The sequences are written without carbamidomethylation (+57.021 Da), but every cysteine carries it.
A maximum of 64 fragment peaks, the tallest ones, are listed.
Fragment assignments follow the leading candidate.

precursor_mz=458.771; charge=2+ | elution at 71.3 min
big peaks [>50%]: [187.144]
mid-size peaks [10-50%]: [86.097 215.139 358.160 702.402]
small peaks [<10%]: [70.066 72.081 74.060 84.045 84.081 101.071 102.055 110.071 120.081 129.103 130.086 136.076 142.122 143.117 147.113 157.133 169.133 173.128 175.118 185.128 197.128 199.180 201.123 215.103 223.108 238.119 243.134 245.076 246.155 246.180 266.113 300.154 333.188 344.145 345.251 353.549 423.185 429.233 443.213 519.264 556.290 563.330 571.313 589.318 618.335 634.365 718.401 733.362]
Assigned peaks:
147.113 → y1 +K
246.180 → y2 +V
345.251 → y3 +V
589.318 → y5 +ED
702.402 → y6 +I
215.139 → b2 +TI
129.103 → y1-H2O
130.086 → y1-NH3
571.313 → y5-H2O
197.128 → b2-H2O
74.060 → a1
187.144 → a2
215.103 → internal-DV
243.134 → internal-IE
245.076 → internal-ED
344.145 → internal-EDV
358.160 → internal-IED
443.213 → internal-EDVV
72.081 → immonium V
84.045 → immonium E-H2O
84.081 → immonium K-NH3
86.097 → immonium L/I
102.055 → immonium E
Suggested sequence: TIIEDVVK
Match probability: 99%
Next best: none
Mods: none | Theoretical neutral mass: 915.5277 Da | Intensity explained: 75% | Bonds covered: 5 of 7 | Protein: Electron transfer flavoprotein subunit alpha (BATR1942_12020, A0ABM5LZP2) | Residues: 185-192 | Species: Bacillus atrophaeus | Order not fixed by the main ion series: T1-I2, E4-D5

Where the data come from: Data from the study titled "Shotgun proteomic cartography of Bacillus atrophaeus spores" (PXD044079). The biological material was derived from Bacillus atrophaeus ATCC 9372. Conditions of this sample: strain: ATCC 9372; material: spores; extract: SDS-PAGE single band, trypsin digest. Digested with trypsin. The experiment used Q Exactive HF as its mass spectrometer.